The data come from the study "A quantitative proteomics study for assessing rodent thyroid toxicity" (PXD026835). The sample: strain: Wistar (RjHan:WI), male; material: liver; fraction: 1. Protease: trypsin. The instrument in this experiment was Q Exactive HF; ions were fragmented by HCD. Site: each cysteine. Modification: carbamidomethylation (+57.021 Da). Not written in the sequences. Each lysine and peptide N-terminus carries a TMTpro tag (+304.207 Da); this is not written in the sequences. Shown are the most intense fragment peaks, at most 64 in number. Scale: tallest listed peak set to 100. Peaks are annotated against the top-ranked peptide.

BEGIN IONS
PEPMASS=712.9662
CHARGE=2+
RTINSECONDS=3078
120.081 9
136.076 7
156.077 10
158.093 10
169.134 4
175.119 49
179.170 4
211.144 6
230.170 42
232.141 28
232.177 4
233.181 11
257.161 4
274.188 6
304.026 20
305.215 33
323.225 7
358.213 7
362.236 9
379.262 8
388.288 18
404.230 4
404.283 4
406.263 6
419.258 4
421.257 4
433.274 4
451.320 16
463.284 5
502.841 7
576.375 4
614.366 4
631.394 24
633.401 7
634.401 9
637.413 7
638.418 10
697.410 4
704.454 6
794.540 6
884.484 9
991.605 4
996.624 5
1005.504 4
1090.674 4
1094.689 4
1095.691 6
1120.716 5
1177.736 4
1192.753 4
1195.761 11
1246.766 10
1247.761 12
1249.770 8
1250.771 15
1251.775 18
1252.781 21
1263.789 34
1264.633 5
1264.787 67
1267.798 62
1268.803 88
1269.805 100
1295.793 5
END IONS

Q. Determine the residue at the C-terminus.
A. R, that is, arginine.

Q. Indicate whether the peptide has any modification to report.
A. Nope.

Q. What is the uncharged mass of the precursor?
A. Subtract 1.00728 from the m/z and multiply the result by 2: 1423.918 Da.

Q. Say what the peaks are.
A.
120.081: F immonium
158.093: y(1)-NH3
175.119: y(1)
257.161: y(2)-NH3
274.188: y(2)
305.215: tag ion
362.236: b(1)
404.230: y(3)-NH3
421.257: y(3)
502.841: b(4)++
576.375: b(5)++
614.366: y(5)-NH3
631.394: y(5)
704.454: precursor-NH3++
794.540: b(2)

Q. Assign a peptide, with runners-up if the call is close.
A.
#1 GKPLFVR: 98%

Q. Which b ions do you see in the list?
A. b1, b2, b4 and b5.

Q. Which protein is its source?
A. Cytochrome b-c1 complex subunit Rieske, mitochondrial (Uqcrfs1, P20788), residues 171 to 177.

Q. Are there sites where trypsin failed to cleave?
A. Missed sites: 0.

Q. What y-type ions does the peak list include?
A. y1, y2, y3 and y5.